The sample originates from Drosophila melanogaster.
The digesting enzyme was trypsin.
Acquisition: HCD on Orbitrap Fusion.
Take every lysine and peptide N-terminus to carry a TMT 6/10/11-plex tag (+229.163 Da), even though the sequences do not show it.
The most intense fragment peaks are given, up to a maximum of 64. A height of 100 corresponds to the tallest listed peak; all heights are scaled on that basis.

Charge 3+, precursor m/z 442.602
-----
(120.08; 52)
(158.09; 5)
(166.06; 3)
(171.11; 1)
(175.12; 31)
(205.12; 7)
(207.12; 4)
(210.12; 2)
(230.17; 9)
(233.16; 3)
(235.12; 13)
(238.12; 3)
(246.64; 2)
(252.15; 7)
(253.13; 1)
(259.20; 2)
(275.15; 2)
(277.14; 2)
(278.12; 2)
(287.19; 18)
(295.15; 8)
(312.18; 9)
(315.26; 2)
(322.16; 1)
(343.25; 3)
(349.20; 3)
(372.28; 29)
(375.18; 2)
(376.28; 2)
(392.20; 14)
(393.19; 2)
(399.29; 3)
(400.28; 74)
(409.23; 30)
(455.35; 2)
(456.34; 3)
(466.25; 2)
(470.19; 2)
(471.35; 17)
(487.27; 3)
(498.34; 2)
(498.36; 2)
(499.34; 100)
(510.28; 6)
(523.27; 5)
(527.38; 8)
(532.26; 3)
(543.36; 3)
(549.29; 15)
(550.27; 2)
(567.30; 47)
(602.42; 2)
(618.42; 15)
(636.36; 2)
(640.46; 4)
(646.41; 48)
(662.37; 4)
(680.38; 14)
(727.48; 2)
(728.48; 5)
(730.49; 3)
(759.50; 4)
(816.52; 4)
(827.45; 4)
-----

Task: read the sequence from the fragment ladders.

With m/z 442.602 and charge 3+, the precursor has a neutral mass of 1324.784 Da.

y ladder (C-terminus first), start = water + proton (19.018):
y1 175.12: +156.10 = R
y2 312.18: +137.06 = H
y3 409.23: +97.05 = P
y4 510.28: +101.05 = T
y5 567.30: +57.02 = G
y6 680.38: +113.08 = L/I
y7 827.45: +147.07 = F
Delta mass, final y ion to intact peptide (MH+): 498.34 = a gap consistent with L/I + R, after taking off the terminal +229.16

b series (read from the N-terminus; start 1.007, a proton):
b1 287.19: +286.18 = G with the terminal +229.16
b2 400.28: +113.09 = L/I
b3 499.34: +99.06 = V
b4 646.41: +147.07 = F
b5 759.50: +113.09 = L/I
b6 816.52: +57.02 = G

Answer: the peptide is GIVFLGTPHR, with calculated mass 1324.782 Da. The mass differences alone cannot distinguish L from I.

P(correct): 0.99
Fragment annotation: immonium F (120.08), y1-NH3 (158.09), internal LG (171.11), y1 (175.12), y3^2 (205.12), internal PH-CO (207.12), intact tag (230.17), internal PH (235.12), y4-H2O^2 (246.64), a1 (259.20), y5-H2O^2 (275.15), b1 (287.19), y2-NH3 (295.15), y2 (312.18), a2 (372.28), y3-NH3 (392.20), internal GTPH (393.19), b2 (400.28), y3 (409.23), a3 (471.35), b3 (499.34), y4 (510.28), y5-H2O (549.29), y5-NH3 (550.27), y5 (567.30), a4 (618.42), b4 (646.41), y6-H2O (662.37), y6 (680.38), b5 (759.50), b6 (816.52), y7 (827.45)